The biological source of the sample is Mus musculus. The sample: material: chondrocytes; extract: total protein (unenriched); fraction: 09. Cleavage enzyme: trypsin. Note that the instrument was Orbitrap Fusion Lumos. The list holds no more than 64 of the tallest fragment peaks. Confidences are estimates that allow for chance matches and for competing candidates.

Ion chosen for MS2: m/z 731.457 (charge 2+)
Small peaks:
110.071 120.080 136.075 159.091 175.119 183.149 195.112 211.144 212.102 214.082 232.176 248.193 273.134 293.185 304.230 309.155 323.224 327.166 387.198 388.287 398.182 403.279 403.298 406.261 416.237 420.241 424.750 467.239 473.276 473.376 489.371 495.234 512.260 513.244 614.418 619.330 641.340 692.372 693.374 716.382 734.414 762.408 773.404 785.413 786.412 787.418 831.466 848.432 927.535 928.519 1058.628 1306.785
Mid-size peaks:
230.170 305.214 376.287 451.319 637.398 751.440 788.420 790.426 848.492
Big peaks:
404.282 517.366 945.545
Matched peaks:
ion	m/z
imm(W)	159.091
int LP-CO	183.149
int PP	195.112
int LP	211.144
int PN	212.102
intact tag	305.214
int PPN	309.155
a1	376.287
int PNW	398.182
b1	404.282
y4-NH3++	416.237
y4++	424.750
y1	451.319
y5++	473.276
a2	489.371
int PPNW	495.234
b2	517.366
b3	614.418
y2	637.398
y3-NH3	734.414
y3	751.440
y4-NH3	831.466
y4	848.492
y5-NH3	928.519
y5	945.545
y6	1058.628
Putative IDs:
1) [TMTpro]-VLPPNWK[TMTpro] - confident, 99%
Mods: a TMTpro tag on the N-terminus and a TMTpro tag on K7; Formula: C58[13C]14H114N12[15N]4O15; Calculated mass: 1460.9001 Da; Intensity explained: 72%; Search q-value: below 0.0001